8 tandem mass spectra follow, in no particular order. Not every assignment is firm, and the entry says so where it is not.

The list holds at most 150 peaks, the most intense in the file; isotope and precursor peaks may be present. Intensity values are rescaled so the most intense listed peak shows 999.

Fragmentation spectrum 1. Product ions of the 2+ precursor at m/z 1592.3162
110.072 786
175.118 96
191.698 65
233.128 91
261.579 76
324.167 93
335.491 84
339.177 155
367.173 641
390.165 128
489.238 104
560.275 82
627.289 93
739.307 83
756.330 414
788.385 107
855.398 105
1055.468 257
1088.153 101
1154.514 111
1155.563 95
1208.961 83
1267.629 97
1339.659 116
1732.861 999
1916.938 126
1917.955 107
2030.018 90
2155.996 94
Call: (carb)-SVHPYEVAEVIALPVEQGNFPYLQWVR 35% or none of these 65%
Peak labels: 110.072 Imm-H, 175.118 y1, 339.177 a3, 367.173 b3, 390.165 int. PYE, 560.275 int. PYEVA, 627.289 b5, 756.330 b6, 855.398 b7, 1055.468 b9, 1267.629 b11, 1732.861 y14

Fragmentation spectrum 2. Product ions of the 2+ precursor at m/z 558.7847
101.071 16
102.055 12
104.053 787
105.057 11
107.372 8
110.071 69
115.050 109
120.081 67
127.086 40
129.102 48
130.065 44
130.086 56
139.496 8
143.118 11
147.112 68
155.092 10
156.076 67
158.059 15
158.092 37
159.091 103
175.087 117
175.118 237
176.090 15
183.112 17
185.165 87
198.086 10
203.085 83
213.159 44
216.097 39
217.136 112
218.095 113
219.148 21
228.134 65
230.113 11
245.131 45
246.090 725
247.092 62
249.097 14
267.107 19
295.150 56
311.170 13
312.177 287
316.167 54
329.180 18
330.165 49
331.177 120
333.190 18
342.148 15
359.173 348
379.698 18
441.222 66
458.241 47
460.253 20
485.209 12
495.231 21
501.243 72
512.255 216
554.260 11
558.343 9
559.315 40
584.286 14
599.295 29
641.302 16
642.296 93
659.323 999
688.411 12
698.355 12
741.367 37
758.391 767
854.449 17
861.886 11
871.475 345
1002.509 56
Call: (carb)-AMLVFAEHR 90%
Explained intensity: 83% | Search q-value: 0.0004 | Protein match: Lysosomal Pro-X carboxypeptidase (PRCP, P42785)
Peak labels: 102.055 Imm-E, 104.053 Imm-M, 105.057 Imm-M isotope, 110.071 Imm-H, 115.050 b1, 120.081 Imm-F, 158.092 y1-NH3, 175.118 y1, 185.165 int. LV-CO, 213.159 int. LV, 217.136 int. ML-CO, 218.095 a2, 245.131 int. ML, 246.090 b2, 247.092 b2 isotope, 249.097 int. EH-H2O, 267.107 int. EH, 295.150 y2-NH3, 312.177 y2, 330.165 y5 2+, 331.177 a3, 359.173 b3, 379.698 y6 2+, 441.222 y3, 458.241 b4, 485.209 int. FAEH, 495.231 y4-NH3, 512.255 y4, 642.296 y5-NH3, 659.323 y5, 741.367 y6-NH3, 758.391 y6, 854.449 y7-NH3, 871.475 y7, 1002.509 y8

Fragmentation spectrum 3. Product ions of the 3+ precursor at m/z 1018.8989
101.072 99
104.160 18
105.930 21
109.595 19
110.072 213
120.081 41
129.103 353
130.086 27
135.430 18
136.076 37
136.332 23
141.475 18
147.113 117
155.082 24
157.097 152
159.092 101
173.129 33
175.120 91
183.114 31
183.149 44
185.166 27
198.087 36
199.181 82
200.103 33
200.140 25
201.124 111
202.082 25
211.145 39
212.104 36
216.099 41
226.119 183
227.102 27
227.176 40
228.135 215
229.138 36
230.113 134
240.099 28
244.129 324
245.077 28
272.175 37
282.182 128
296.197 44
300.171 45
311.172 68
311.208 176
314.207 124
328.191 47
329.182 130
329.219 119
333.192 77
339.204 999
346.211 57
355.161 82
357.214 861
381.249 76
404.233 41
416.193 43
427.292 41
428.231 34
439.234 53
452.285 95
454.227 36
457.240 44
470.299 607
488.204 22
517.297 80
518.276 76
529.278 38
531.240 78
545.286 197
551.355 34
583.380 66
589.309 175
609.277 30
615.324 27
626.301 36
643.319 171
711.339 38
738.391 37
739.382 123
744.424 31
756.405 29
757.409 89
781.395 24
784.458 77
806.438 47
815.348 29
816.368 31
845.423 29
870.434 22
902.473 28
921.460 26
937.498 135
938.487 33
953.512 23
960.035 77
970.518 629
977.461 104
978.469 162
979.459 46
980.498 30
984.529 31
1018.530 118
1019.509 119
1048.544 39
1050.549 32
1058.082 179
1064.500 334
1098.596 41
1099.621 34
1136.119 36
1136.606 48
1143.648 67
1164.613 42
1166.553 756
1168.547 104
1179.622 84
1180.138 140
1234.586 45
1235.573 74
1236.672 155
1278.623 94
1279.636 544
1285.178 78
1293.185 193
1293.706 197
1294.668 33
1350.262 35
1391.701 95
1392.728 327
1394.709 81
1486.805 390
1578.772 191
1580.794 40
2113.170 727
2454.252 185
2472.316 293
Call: (carb)-ISIIINSSAPPHTILNELKPEQVEQLK 90%
Explained intensity: 46% | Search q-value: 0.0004 | Protein match: Nuclear RNA export factor 1 (NXF1, Q9UBU9)
Peak labels: 101.072 Imm-Q, 110.072 Imm-H, 129.103 a1, 130.086 y1-NH3, 147.113 y1, 157.097 b1, 173.129 int. SI-CO, 183.114 int. SI-H2O, 199.181 int. II-CO, 200.140 int. IN-CO, 201.124 int. SI, 202.082 int. NS, 226.119 b2-H2O, 227.102 int. PE, 227.176 int. II, 228.135 int. IN, 229.138 int. IN isotope, 244.129 b2, 296.197 int. SII-H2O, 300.171 y5-NH3 2+, 314.207 int. SII, 329.219 a3, 339.204 b3-H2O, 355.161 int. PEQ, 357.214 b3, 427.292 int. SIII, 428.231 y7-H2O 2+, 452.285 b4-H2O, 454.227 int. PEQV, 470.299 b4, 517.297 y4, 583.380 b5, 744.424 y6, 784.458 b7, 960.035 y16 2+, 970.518 y8, 1136.119 y20 2+, 1236.672 y22 2+, 2113.170 y18, 2472.316 y22

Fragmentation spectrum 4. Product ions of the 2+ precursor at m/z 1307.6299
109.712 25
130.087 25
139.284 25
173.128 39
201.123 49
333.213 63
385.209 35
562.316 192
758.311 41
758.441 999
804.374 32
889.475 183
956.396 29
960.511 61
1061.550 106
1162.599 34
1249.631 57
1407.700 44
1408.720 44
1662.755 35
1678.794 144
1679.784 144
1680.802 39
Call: TVTTSSSGTNPSSSASTTAMPVTQSVK 90%
Explained intensity: 90% | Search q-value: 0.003 | Protein match: Vascular endothelial zinc finger 1 (VEZF1, Q14119)
Peak labels: 130.087 y1-NH3, 173.128 a2, 201.123 b2, 333.213 y3, 385.209 b4-H2O, 562.316 y5, 758.441 y7, 804.374 b9-H2O, 889.475 y8, 960.511 y9, 1061.550 y10, 1162.599 y11, 1249.631 y12, 1407.700 y14, 1678.794 y17, 1679.784 y17 isotope

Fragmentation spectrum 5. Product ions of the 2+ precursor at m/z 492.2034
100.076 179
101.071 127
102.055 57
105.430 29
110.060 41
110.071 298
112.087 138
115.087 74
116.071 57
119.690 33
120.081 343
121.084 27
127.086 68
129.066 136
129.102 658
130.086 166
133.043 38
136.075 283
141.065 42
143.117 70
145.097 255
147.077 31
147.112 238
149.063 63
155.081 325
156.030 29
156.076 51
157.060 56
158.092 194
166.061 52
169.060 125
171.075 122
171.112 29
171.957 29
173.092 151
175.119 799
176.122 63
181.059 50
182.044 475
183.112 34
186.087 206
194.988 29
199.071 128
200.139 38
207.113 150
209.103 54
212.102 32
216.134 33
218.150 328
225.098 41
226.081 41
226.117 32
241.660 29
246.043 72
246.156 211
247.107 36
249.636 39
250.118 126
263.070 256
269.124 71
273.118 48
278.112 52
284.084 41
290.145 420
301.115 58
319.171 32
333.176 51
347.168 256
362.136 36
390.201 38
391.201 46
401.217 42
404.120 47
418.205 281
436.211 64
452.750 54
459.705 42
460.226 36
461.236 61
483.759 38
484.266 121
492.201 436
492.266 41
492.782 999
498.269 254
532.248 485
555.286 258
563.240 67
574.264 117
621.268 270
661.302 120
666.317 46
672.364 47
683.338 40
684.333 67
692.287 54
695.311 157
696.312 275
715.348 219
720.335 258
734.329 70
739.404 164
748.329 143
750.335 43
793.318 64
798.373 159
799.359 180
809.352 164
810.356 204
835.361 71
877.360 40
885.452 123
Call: DM(ox)VC(cam)AGDAK at M+1 90%
Explained intensity: 17% | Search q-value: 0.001 | Protein match: Granzyme K (GZMK, P49863)
Peak labels: 129.102 y1-H2O, 130.086 y1-NH3, 133.043 Imm-C(cam), 147.112 y1, 199.071 b2-CH4SO, 200.139 y2-H2O, 218.150 y2, 263.070 b2, 333.176 y3, 362.136 b3, 390.201 y4, 459.705 parent-CH4SO 2+, 461.236 y5, 621.268 y6, 720.335 y7

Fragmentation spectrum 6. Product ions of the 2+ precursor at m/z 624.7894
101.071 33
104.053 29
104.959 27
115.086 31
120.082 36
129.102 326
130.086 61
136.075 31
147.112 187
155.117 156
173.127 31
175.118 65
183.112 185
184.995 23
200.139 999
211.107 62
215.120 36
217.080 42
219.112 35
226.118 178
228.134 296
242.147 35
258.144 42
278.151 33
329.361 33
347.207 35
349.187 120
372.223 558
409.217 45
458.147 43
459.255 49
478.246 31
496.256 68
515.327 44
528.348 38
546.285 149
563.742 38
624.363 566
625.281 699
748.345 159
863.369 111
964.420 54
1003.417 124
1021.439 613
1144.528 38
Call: NLGTDSDSSPQK 99%
Explained intensity: 59% | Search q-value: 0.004 | Protein match: Serine/threonine-protein kinase N1 (PKN1, Q16512)
Peak labels: 101.071 Imm-Q, 129.102 y1-H2O, 130.086 y1-NH3, 147.112 y1, 200.139 a2, 211.107 b2-NH3, 217.080 int. TD, 226.118 int. PQ, 228.134 b2, 258.144 y2-NH3, 372.223 y3, 459.255 y4, 546.285 y5, 748.345 y7, 863.369 y8, 964.420 y9, 1021.439 y10

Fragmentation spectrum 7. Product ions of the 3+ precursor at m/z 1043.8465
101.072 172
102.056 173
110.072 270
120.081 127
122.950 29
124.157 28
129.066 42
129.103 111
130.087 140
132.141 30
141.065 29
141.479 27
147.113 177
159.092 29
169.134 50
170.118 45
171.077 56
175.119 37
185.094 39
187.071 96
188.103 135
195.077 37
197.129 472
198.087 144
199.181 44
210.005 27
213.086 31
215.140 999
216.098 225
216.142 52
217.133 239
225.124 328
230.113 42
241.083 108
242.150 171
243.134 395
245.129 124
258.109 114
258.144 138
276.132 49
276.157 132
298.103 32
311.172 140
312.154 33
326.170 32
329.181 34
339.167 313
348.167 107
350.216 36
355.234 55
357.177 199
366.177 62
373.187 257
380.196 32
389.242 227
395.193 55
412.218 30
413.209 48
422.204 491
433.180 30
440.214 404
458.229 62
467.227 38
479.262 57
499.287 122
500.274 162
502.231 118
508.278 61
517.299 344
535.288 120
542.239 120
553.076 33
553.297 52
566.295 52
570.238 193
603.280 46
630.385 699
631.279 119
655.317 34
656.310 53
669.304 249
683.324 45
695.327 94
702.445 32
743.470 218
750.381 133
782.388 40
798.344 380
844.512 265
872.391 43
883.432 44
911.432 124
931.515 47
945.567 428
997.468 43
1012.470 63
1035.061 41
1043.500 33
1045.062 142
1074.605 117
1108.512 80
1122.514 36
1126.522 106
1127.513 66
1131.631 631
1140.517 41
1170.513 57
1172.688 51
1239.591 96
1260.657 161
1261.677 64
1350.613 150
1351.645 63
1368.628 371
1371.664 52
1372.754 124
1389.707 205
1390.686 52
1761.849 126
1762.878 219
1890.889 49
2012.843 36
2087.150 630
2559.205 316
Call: ELNTLCSELHVEPFQEEGETTILQLEK 99%
Explained intensity: 65% | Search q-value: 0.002 | Protein match: Protein regulator of cytokinesis 1 (PRC1, O43663)
Peak labels: 101.072 Imm-Q, 102.056 a1, 110.072 Imm-H, 120.081 Imm-F, 129.103 y1-H2O, 130.087 y1-NH3, 147.113 y1, 187.071 int. EG, 188.103 int. NT-CO, 198.087 int. NT-H2O, 215.140 a2, 216.098 int. NT, 216.142 a2 isotope, 217.133 int. PF-CO, 225.124 b2-H2O, 230.113 int. QE-CO, 242.150 int. LQ, 243.134 b2, 245.129 int. PF, 258.109 int. QE, 258.144 y2-H2O, 276.157 y2, 326.170 int. VEP, 329.181 a3, 339.167 b3-H2O, 348.167 int. HVE-H2O, 355.234 int. ILQ, 357.177 b3, 366.177 int. HVE, 373.187 int. PFQ, 380.196 int. ELH, 389.242 y3, 440.214 b4-H2O, 458.229 b4, 467.227 int. SELH, 479.262 int. ELHV, 499.287 y4-H2O, 500.274 y4-NH3, 502.231 int. EPFQ, 517.299 y4, 553.297 b5-H2O, 630.385 y5, 656.310 b6-H2O, 743.470 y6, 750.381 y13-H2O 2+, 844.512 y7, 872.391 b8-H2O, 945.567 y8, 1074.605 y9, 1122.514 b10-H2O, 1131.631 y10, 1140.517 b10, 1239.591 b11, 1260.657 y11, 1350.613 b12-H2O, 1351.645 b12-NH3, 1368.628 b12, 1389.707 y12, 2559.205 y22

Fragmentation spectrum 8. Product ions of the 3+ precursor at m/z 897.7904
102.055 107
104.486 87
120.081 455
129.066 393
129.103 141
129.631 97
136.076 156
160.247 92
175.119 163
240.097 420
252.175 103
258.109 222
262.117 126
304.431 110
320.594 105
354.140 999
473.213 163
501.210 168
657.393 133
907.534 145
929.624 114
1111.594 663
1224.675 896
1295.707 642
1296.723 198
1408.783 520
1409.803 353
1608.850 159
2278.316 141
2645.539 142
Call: EQNFYGSQESIIALCTHLQQLIR 90%
Explained intensity: 71% | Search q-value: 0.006 | Protein match: Damage-control phosphatase ARMT1 (ARMT1, Q9H993)
Peak labels: 102.055 a1, 120.081 Imm-F, 136.076 Imm-Y, 175.119 y1, 240.097 b2-H2O, 258.109 b2, 262.117 int. NF, 354.140 b3-H2O, 501.210 b4-H2O, 657.393 y5, 907.534 y7, 1111.594 y9, 1224.675 y10, 1295.707 y11, 1408.783 y12

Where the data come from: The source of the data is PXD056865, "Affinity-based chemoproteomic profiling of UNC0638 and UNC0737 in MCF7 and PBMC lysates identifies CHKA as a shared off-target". Material from Homo sapiens was analysed. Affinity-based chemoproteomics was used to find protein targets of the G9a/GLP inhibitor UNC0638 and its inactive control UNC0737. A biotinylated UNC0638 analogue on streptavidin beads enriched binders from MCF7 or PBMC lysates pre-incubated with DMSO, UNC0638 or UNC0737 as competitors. Digestion: trypsin. Mass spectrometer: Q Exactive. Fragment peaks have been charge-reduced to 1+ wherever their charge could be determined.